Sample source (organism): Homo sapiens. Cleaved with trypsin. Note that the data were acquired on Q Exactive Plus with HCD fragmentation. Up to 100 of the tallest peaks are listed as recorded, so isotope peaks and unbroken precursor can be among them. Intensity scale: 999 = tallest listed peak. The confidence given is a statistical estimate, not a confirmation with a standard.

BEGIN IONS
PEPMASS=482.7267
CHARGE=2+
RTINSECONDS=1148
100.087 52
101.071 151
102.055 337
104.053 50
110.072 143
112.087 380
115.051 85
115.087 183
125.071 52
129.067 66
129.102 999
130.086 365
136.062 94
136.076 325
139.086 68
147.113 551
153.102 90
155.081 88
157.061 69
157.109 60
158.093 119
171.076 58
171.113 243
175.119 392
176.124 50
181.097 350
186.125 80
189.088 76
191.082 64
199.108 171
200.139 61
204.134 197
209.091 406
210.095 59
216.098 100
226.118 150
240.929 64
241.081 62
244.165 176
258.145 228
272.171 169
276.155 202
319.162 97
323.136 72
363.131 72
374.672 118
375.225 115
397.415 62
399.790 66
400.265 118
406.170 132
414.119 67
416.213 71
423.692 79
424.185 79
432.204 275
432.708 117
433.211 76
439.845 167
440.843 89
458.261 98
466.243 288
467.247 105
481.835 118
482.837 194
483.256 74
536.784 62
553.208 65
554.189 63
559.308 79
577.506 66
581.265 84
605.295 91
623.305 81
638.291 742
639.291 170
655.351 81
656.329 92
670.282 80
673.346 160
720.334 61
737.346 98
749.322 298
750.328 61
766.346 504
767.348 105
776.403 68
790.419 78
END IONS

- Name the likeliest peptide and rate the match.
  TPQGDYQR
Confidence: 0.99
Could also be: none

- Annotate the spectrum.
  [(101.071, "Imm-Q"), (112.087, "Imm-R-NH3"), (136.076, "Imm-Y"), (157.109, "y1-H2O"), (158.093, "y1-NH3"), (171.113, "a2"), (175.119, "y1"), (176.124, "y1 isotope"), (181.097, "b2-H2O"), (199.108, "b2"), (374.672, "y6-H2O++"), (423.692, "y7-NH3++"), (432.204, "y7++"), (432.708, "y7++ isotope"), (433.211, "y7++ 2nd isotope"), (466.243, "y3"), (467.247, "y3 isotope"), (581.265, "y4"), (638.291, "y5"), (639.291, "y5 isotope"), (749.322, "y6-NH3"), (750.328, "y6-NH3 isotope"), (766.346, "y6"), (767.348, "y6 isotope")]

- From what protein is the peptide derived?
  PR domain zinc finger protein 10 (PRDM10, Q9NQV6), residues 916 to 923.

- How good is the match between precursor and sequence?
  Taking 482.7278 as the calculated m/z, the error equals -2.2 ppm.